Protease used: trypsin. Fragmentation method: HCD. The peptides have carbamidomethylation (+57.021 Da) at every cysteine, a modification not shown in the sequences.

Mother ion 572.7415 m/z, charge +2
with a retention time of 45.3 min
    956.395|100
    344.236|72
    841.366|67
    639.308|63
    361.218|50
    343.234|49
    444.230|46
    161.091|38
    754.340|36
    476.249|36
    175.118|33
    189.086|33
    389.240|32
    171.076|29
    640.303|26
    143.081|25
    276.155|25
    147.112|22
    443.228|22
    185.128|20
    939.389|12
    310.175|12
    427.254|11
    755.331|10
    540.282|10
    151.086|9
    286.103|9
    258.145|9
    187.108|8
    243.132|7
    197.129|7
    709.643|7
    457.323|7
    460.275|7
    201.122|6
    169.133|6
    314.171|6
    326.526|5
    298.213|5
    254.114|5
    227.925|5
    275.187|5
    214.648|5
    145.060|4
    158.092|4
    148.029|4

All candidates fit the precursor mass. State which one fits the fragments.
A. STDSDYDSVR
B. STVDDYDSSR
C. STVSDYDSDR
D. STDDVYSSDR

Best fit: A
b and y ion matches: 8 for A, 3 for B, 3 for C and 4 for D.

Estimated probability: 0.99
Assigned peaks:
y(8): 956.40
y(7): 841.37
y(5): 639.31
y(3): 361.22
a(2): 161.09
y(6): 754.34
y(4): 476.25
y(1): 175.12
b(2): 189.09
b(2)-H2O: 171.08
b(3)-H2O: 286.10
int. SV: 187.11
y(1)-NH3: 158.09